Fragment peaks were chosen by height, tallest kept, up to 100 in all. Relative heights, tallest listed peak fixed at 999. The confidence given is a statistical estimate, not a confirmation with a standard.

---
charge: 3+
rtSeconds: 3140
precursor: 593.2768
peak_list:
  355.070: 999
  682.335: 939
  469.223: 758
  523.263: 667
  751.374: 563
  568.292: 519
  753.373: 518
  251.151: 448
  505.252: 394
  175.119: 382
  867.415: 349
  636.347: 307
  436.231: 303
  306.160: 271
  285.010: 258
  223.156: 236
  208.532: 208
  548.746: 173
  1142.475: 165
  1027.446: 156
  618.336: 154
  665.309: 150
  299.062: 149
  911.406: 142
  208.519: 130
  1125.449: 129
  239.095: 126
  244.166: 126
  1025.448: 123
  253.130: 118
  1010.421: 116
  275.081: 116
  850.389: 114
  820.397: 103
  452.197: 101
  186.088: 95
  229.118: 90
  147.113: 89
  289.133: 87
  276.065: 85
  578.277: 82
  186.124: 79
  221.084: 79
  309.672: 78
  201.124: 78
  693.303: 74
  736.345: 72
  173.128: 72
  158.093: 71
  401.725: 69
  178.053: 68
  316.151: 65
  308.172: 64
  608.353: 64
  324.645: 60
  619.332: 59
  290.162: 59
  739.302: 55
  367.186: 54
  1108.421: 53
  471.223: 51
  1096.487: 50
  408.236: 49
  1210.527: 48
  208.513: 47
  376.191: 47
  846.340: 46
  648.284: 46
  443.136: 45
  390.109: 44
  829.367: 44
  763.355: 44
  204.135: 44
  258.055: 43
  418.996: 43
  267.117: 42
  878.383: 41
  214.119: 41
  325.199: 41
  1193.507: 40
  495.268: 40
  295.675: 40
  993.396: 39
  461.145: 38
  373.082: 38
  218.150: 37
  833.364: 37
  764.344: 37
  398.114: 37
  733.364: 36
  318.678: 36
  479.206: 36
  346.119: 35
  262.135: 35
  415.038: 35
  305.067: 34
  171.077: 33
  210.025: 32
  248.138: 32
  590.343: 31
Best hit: HLGQSLDC[+57.0215]NANVYMR, probability 99%
Calculated mass: 1776.8036 Da | Matched intensity: 73% | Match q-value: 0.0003 | Neutral mass: 1776.809 Da
Fragment assignments: 175.12 y1 +R, 306.16 y2 +M, 469.22 y3 +Y, 568.29 y4 +V, 682.34 y5 +N, 753.37 y6 +A, 867.42 y7 +N, 1027.45 y8 +C[+57.0215], 1142.48 y9 +D, 764.34 y13++, 251.15 b2 +HL, 308.17 b3 +G, 436.23 b4 +Q, 523.26 b5 +S, 262.14 b5++, 636.35 b6 +L, 318.68 b6++, 751.37 b7 +D, 376.19 b7++, 911.41 b8 +C[+57.0215], 1025.45 b9 +N, 1096.49 b10 +A, 548.75 b10++, 1210.53 b11 +N, 158.09 y1-NH3, 289.13 y2-NH3, 452.20 y3-NH3, 665.31 y5-NH3, 736.35 y6-NH3, 850.39 y7-NH3, 1010.42 y8-NH3, 1125.45 y9-NH3, 290.16 b3-H2O, 505.25 b5-H2O, 253.13 b5-H2O++, 618.34 b6-H2O, 309.67 b6-H2O++, 733.36 b7-H2O, 367.19 b7-H2O++, 1193.51 b11-NH3, 223.16 a2, 408.24 a4, 495.27 a5, 608.35 a6, 173.13 int. SL-CO, 186.09 int. GQ, 186.12 int. NV-CO, 201.12 int. SL, 214.12 int. NV, 229.12 int. LD, 275.08 int. C[+57.0215]N, 276.07 int. DC[+57.0215], 316.15 int. SLD, 346.12 int. C[+57.0215]NA, 390.11 int. DC[+57.0215]N, 461.15 int. DC[+57.0215]NA

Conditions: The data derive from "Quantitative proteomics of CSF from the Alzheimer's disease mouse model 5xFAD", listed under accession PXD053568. Organism(s): Mus musculus. Conditions of this sample: material: cerebrospinal fluid. Enzyme used for proteolysis: trypsin. Spectra were recorded on Q Exactive HF using HCD fragmentation.